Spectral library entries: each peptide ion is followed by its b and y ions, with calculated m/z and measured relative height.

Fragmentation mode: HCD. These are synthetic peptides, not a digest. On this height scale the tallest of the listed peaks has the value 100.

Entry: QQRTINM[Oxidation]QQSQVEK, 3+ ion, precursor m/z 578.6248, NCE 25
147.113 30 y1
257.124 10 b2
276.155 30 y2
314.182 3 b5++
359.690 3 y6++
371.204 10 b6++
375.224 17 y3
413.226 3 b3
423.719 10 y7++
444.721 33 b7++
497.237 47 y8++
503.282 10 y4
508.751 23 b8++
514.273 3 b4
554.259 37 y9++
572.780 17 b9++
590.314 100 y5
627.357 20 b5
680.325 7 b11++
718.373 67 y6
729.860 7 b12++
739.375 33 y12++
741.400 13 b6
794.381 10 b13++
803.404 10 y13++
846.432 37 y7
888.436 7 b7
993.467 10 y8
1107.510 7 y9

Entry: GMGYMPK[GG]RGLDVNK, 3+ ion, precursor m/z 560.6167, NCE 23
147.113 2 y1
189.069 9 b2
246.091 4 b3
261.156 2 y2
360.224 2 y3
409.154 2 b4
540.195 2 b5
570.828 36 y9++
636.348 28 y10++
717.880 11 y11++
746.390 100 y12++

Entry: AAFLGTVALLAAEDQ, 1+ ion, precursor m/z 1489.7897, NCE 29
147.076 5 y1
262.103 6 y2
290.150 14 b3
391.146 5 y3
403.234 16 b4
460.255 14 b5
462.183 9 y4
533.220 8 y5
561.303 21 b6
646.304 11 y6
660.372 45 b7
731.409 100 b8
759.388 9 y7
830.425 8 y8
844.493 87 b9
957.577 45 b10
1028.614 25 b11
1099.651 7 b12
1343.721 3 b14

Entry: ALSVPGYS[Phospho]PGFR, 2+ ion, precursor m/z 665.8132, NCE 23
175.119 2 y1
185.128 7 b2
272.160 12 b3
371.229 9 b4
476.262 5 y4
480.702 41 y8++
530.237 6 y9++
573.753 1 y10++
643.260 2 y5
806.323 1 y6
863.345 3 y7
960.398 100 y8
1059.466 1 y9
1146.498 6 y10

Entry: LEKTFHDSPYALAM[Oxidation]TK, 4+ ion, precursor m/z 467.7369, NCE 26
147.113 3 y1
233.620 3 y4++
243.134 18 b2
248.160 10 y2
290.162 19 y5++
320.159 3 b8+++
325.681 1 y6++
352.510 3 b9+++
395.196 16 y3
436.219 3 b7++
466.233 100 y4
468.238 32 b12+++
479.735 42 b8++
528.261 45 b9++
579.317 65 y5
609.793 50 b10++
645.312 47 b11++
650.354 28 y6
701.854 2 b12++
756.404 2 b6
813.403 8 y14++
958.463 8 b8
1218.579 1 b10

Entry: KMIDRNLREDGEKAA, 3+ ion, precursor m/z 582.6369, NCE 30
161.092 47 y2
289.187 6 y3
475.251 6 y5
488.254 9 b4
514.295 3 b8++
578.816 3 b9++
629.829 19 y11++
636.330 31 b10++
664.841 3 b11++
729.362 59 b12++
743.884 6 y13++
793.409 100 b13++
809.404 9 y14++

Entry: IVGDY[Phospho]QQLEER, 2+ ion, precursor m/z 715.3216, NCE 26
175.119 5 y1
213.160 29 b2
270.181 5 b3
304.162 13 y2
385.208 4 b4
433.204 22 y3
523.221 2 y7++
546.288 15 y4
580.735 3 y8++
609.245 58 y9++
628.238 3 b5
658.780 56 y10++
674.347 14 y5
756.296 2 b6
802.405 9 y6
884.355 4 b7
997.439 3 b8
1045.435 11 y7
1126.482 1 b9
1160.462 10 y8
1217.483 100 y9
1316.552 3 y10

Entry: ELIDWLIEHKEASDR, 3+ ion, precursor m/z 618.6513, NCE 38
175.119 90 y1
243.134 67 b2
290.146 5 y2
353.180 8 y6++
356.218 5 b3
377.178 19 y3
421.709 91 y7++
448.215 65 y4
471.245 2 b4
486.231 23 y8++
542.773 58 y9++
577.258 94 y5
599.315 66 y10++
657.324 6 b5
692.354 40 y11++
705.353 100 y6
749.868 46 y12++
770.408 1 b6
806.410 16 y13++
842.411 95 y7
971.454 98 y8
1084.538 67 y9
1197.622 19 y10

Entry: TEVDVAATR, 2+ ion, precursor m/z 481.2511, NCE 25
175.119 2 y1
231.098 100 b2
276.167 3 y2
330.166 11 b3
347.204 9 y3
366.206 4 y7++
418.241 30 y4
445.193 9 b4
517.309 18 y5
544.261 2 b5
632.336 45 y6
731.405 71 y7
860.447 2 y8

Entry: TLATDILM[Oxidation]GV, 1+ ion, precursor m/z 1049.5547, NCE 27
215.139 7 b2
286.176 7 b3
322.143 46 y3
387.224 7 b4
435.227 82 y4
502.251 67 b5
548.311 26 y5
615.335 100 b6
663.338 13 y6
728.419 72 b7
764.386 26 y7
835.423 26 y8
875.454 58 b8
932.476 22 b9

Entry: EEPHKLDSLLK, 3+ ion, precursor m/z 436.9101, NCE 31
147.113 71 y1
187.144 5 y3++
259.092 15 b2
260.197 31 y2
373.281 7 y3
408.763 17 y7++
460.313 34 y4
477.293 100 y8++
525.819 99 y9++
575.340 32 y5
688.424 37 y6
816.519 44 y7
953.578 5 y8

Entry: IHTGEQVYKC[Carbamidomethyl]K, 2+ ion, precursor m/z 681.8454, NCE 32
147.113 4 y1
251.150 100 b2
307.143 41 y2
352.198 16 b3
435.238 18 y3
538.262 4 b5
556.774 7 y9++
598.302 20 y4
608.793 5 b10++
625.303 58 y10++
666.321 6 b6
697.370 6 y5
765.389 11 b7
825.429 6 y6
928.452 8 b8
954.471 4 y7
1011.493 29 y8
1056.547 4 b9
1112.541 86 y9